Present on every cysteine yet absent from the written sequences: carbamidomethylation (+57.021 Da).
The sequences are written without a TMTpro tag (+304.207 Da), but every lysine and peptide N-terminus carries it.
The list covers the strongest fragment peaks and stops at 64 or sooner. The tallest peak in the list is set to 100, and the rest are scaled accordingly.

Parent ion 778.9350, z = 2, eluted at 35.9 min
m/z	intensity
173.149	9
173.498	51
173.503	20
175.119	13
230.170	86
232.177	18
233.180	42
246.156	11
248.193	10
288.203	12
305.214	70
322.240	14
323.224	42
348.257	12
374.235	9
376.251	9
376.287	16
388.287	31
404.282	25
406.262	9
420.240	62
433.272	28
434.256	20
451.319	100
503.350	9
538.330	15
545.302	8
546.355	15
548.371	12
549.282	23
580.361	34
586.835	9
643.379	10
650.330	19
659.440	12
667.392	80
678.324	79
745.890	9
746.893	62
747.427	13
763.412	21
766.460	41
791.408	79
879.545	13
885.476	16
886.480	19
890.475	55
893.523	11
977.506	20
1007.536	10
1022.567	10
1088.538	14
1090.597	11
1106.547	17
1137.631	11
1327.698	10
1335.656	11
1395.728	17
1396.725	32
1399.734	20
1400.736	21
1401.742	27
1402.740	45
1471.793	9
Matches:
1. DEEIVSEK	very strong
Modified residues: only the fixed ones; Theoretical neutral mass: 1555.8590 Da; Matched intensity: 44%; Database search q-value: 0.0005; Measured neutral mass: 1555.855 Da
Peaks accounted for: y1 451.319, y2 580.361, y3 667.392, y4 766.460, y5 879.545, y7 1137.631, b1 420.240, b2 549.282, b3 678.324, b4 791.408, b5 890.475, b6 977.506, b7 1106.547, b7-18 1088.538, a3 650.330, a4 763.412, tag ion 305.214

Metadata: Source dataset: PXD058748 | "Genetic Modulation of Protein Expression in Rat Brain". In terms of species, the sample is from Rattus norvegicus. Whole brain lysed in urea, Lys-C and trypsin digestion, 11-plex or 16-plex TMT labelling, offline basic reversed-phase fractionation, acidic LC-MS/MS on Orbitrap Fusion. Digestion enzyme: trypsin. Instrument and fragmentation method: Orbitrap Fusion, HCD.